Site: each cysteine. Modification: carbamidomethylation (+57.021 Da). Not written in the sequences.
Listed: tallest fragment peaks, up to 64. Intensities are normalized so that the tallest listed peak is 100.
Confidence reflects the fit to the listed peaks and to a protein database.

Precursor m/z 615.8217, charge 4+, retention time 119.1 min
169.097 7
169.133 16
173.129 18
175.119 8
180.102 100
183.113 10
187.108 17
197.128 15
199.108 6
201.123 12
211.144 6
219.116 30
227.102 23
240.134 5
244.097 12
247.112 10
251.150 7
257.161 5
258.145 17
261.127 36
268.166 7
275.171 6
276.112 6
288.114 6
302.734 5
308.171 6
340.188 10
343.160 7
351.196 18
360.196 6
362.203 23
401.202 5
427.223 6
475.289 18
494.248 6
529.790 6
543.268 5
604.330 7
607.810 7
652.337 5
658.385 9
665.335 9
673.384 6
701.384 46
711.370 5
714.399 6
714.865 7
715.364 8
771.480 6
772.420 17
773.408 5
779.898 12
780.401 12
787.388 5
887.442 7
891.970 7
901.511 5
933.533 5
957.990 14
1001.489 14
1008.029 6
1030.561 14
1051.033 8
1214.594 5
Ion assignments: 197.128: b2-CH4SO, 257.161: y2-H2O, 258.145: y2-NH3, 261.127: b2, 275.171: y2, 308.171: HLG internal, 340.188: PEL internal, 343.160: VDQ internal, 351.196: y6++, 360.196: b3, 362.203: y3, 401.202: VSVD internal, 475.289: y4, 604.330: y5, 665.335: b12-NH3++, 701.384: y6, 711.370: y13++, 772.420: y7, 779.898: y14++, 780.401: y14++ isotope, 887.442: y8, 891.970: y16-NH3++, 957.990: y17++, 1001.489: y9, 1051.033: y19++
Proposed sequence: IM(+15.99)VSVDQLHLGHINDAPELSQK [confident]
Molecular formula: C106H174N30O35S; Theoretical neutral mass: 2459.2479 Da; Matched intensity: 43%; Residues the ladder does not order: I1-M2, S4-V5, D6-L8, L10-I13, Q21-K22

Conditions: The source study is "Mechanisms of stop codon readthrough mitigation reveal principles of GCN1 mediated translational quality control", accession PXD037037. Species in the dataset: Caenorhabditis elegans and Homo sapiens. Proteins were subjected to digestion with trypsin. MS instrument: Q Exactive HF | fragmentation: HCD.